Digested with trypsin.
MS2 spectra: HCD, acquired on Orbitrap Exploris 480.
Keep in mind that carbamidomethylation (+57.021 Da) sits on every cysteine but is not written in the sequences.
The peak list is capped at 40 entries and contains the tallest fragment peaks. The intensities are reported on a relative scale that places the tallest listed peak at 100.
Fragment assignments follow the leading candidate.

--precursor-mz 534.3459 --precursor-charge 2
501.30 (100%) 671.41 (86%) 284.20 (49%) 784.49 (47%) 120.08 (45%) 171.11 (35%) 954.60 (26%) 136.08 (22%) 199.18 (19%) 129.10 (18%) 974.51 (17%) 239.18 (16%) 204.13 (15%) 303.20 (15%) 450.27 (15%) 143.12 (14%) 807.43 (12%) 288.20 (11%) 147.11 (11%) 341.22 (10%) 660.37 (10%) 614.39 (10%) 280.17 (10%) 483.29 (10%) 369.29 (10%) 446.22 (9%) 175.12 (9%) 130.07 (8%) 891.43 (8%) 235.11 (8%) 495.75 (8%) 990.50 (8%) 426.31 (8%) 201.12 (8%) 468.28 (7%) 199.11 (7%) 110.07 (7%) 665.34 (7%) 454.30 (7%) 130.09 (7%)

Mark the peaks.
ion	m/z
y1	147.11
y2	204.13
y3	303.20
y5	501.30
y6	614.39
y7	671.41
y8	784.49
y10	954.60
b2	171.11
b3	284.20
b5	454.30
y1-H2O	129.10
y1-NH3	130.09
y5-H2O	483.29
a2	143.12
a5	426.31
int(PT)	199.11
int(TV)	201.12
int(GLIG)	341.22

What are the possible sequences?
- IGLIGLPTVGK: confident, 99%

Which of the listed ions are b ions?
b2, b3 and b5.

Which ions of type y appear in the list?
y1, y2, y3, y5, y6, y7, y8 and y10.